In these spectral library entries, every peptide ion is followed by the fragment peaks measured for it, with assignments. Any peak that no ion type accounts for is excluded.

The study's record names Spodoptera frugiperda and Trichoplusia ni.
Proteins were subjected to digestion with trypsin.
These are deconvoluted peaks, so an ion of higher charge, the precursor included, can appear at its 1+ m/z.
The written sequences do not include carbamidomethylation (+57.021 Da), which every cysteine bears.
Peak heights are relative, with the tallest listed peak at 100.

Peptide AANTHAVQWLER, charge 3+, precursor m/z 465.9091
110.072 87 H immonium
115.087 87 a_2
143.082 39 b_2
158.092 14 y_1-NH3
159.092 43 W immonium
175.119 100 y_1
239.114 14 b_3-H2O
304.161 29 y_2
353.158 14 internal NTH
417.246 44 y_3
424.194 19 internal ANTH
495.227 15 b_5
566.266 22 b_6
586.296 16 y_4-NH3
603.325 63 y_4
637.342 13 a_7
665.335 11 b_7
713.367 14 y_5-H2O
714.356 19 y_5-NH3
731.383 36 y_5
830.453 48 y_6
884.465 12 y_7-NH3
901.489 71 y_7
1038.548 42 y_8
Confidence: 0.99